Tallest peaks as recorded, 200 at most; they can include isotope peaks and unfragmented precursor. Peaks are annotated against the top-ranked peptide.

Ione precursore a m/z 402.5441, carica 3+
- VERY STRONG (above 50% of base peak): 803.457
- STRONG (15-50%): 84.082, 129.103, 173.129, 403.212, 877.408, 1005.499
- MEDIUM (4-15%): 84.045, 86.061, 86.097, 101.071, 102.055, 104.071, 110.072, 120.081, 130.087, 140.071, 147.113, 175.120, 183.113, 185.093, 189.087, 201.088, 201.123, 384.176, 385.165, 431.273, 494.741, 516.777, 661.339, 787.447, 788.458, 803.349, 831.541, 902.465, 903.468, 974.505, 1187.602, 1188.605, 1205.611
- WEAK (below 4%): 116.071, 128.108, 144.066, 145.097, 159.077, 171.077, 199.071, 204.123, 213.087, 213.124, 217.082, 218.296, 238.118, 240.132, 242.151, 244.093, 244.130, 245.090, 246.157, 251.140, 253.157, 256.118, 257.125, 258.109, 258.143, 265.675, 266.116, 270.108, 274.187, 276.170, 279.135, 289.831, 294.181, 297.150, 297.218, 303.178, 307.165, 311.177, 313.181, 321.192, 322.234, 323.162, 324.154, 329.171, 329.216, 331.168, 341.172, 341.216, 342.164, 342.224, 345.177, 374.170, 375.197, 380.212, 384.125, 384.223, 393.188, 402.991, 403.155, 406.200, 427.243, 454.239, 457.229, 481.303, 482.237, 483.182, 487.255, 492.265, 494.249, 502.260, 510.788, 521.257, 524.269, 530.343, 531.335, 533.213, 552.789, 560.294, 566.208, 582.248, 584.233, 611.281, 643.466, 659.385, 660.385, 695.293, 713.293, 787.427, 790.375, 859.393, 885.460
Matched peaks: 84.045: E-H2O immonium, 84.082: K-NH3 immonium, 102.055: E immonium, 110.072: H immonium, 120.081: F immonium, 129.103: y1-H2O, 130.087: y1-NH3, 147.113: y1, 173.129: a2, 183.113: b2-H2O, 201.123: b2, 276.170: y2-H2O, 294.181: y2, 329.216: b3, 331.168: y5++, 345.177: internal KSE, 406.200: b7++, 482.237: internal KSEH, 483.182: internal SEHE, 494.249: y8-H2O++, 494.741: y8-NH3++, 521.257: b9-H2O++, 524.269: y4, 552.789: y9++, 661.339: y5, 790.375: y6, 859.393: y7-H2O, 877.408: y7, 1005.499: y8, 1205.611: precursor
Rank 1: TVKSEHETFK 99%
PTMs: none; Calculated monoisotopic mass: 1204.6088 Da; Backbone bonds with an ion: 9 of 9; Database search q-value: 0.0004; Order not fixed by the main ion series: none
Further peaks fit a co-eluting peptide: ETADGAEVKQR/3 at m/z 401.87, with 175.120: y1, 303.178: y2, 431.273: y3, 530.343: y4, 659.385: y5, 902.465: y8

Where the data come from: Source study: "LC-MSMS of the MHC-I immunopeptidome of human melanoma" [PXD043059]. Sample source (organism): Homo sapiens. Recorded for this sample: extract: MHC class I immunoprecipitated peptides. The workflow contained no protease digestion step. For these measurements the instrument was orbitrap.